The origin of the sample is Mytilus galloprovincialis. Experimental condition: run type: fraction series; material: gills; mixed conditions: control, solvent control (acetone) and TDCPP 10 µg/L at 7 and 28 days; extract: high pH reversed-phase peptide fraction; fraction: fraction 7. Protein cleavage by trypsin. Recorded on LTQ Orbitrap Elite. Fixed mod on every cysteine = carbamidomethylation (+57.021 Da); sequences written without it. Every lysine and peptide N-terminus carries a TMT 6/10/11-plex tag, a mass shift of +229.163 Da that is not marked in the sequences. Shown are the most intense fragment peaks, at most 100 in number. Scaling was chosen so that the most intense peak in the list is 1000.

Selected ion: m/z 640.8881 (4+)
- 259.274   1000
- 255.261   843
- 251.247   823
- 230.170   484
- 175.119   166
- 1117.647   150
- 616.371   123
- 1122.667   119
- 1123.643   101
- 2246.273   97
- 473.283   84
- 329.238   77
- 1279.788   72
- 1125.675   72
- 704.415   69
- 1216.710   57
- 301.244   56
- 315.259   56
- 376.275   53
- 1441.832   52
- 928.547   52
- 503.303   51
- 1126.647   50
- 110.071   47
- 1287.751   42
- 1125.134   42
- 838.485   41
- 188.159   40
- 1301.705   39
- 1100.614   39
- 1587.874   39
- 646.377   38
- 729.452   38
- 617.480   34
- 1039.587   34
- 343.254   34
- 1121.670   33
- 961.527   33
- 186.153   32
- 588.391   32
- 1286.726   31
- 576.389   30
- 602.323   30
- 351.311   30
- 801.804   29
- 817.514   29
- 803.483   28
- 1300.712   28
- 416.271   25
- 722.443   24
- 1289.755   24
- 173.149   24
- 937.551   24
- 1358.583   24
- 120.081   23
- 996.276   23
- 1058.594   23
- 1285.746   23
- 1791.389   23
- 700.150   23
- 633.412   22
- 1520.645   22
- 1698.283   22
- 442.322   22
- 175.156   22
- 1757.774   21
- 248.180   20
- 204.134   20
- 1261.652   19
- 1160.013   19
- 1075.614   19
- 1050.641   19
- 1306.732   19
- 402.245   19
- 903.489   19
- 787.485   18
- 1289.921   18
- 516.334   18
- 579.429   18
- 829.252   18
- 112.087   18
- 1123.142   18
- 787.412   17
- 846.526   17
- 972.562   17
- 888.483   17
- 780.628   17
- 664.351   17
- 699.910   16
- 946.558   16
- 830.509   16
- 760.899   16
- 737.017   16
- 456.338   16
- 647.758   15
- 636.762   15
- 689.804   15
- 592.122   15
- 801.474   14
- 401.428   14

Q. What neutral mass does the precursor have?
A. The value is 2559.523 Da, the product of (m/z − 1.00728) and 4.

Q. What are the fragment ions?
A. y1+ +R 175.119, y3+ +LN 402.245, y4+ +A 473.283, y5+ +E 602.323, y8+ +GTK 1117.647, y9+ +V 1216.710, y12+ +EEL 1587.874, b1+ +V 329.238, b2+ +S 416.271, b3+ +S 503.303, b7++ 616.371, b9++ +LV 722.443, b11++ +GT 801.474, y8-NH3+ 1100.614, y11-NH3+ 1441.832, a1+ 301.244, immonium R-NH3 112.087, cleaved tag 230.170

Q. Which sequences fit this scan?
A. VSSIKEELVGTKEALNR
How sure: confident, 99%
Other possibilities: -

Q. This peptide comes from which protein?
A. Rootletin (MGAL_10B030738, A0A8B6DTX0), residues 714 to 730.

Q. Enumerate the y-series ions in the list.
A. y1, y3, y4, y5, y8, y9 and y12.

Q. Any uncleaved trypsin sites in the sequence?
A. missed=2; after K5 and K12.